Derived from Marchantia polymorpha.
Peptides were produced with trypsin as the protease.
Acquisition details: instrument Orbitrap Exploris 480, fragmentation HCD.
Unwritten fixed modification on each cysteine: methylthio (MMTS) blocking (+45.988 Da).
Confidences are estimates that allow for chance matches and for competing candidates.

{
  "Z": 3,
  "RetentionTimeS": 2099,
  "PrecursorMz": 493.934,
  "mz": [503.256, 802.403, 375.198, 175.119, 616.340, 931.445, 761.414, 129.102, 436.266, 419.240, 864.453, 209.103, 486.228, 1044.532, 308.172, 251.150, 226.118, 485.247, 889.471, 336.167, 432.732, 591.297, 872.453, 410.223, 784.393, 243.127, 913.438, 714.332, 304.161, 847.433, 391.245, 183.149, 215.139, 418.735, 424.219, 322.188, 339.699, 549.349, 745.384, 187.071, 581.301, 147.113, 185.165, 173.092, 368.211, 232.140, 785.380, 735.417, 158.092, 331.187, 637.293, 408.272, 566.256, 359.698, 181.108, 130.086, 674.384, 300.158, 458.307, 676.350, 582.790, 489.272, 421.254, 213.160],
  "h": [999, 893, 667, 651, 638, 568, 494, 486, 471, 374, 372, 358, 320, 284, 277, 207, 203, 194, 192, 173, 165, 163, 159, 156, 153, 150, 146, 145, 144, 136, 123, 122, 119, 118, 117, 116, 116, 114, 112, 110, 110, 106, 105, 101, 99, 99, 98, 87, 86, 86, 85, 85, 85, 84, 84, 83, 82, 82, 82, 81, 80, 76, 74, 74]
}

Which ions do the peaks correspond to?
175.119: y1 | 304.161: y2 | 375.198: y3 | 503.256: y4 | 616.340: y5 | 745.384: y6 | 802.403: y7 | 931.445: y8 | 1044.532: y9 | 591.297: y10²⁺ | 676.350: y12²⁺ | 436.266: b4 | 549.349: b5 | 339.699: b6²⁺ | 735.417: b7 | 368.211: b7²⁺ | 864.453: b8 | 432.732: b8²⁺ | 489.272: b9²⁺ | 158.092: y1-NH3 | 485.247: y4-H2O | 486.228: y4-NH3 | 243.127: y4-H2O²⁺ | 300.158: y5-NH3²⁺ | 784.393: y7-H2O | 785.380: y7-NH3 | 913.438: y8-H2O | 582.790: y10-NH3²⁺ | 419.240: b4-NH3 | 331.187: b6-NH3²⁺ | 359.698: b7-NH3²⁺ | 847.433: b8-NH3 | 424.219: b8-NH3²⁺ | 408.272: a4 | 181.108: int(AH-CO) | 187.071: int(EG) | 209.103: int(AH) | 251.150: int(HL) | 308.172: int(VAH) | 322.188: int(AHL) | 421.254: int(VAHL)

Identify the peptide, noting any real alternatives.
KVAHLEGELQAER [confident, 99%]

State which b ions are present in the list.
b4, b5, b6, b7, b8 and b9.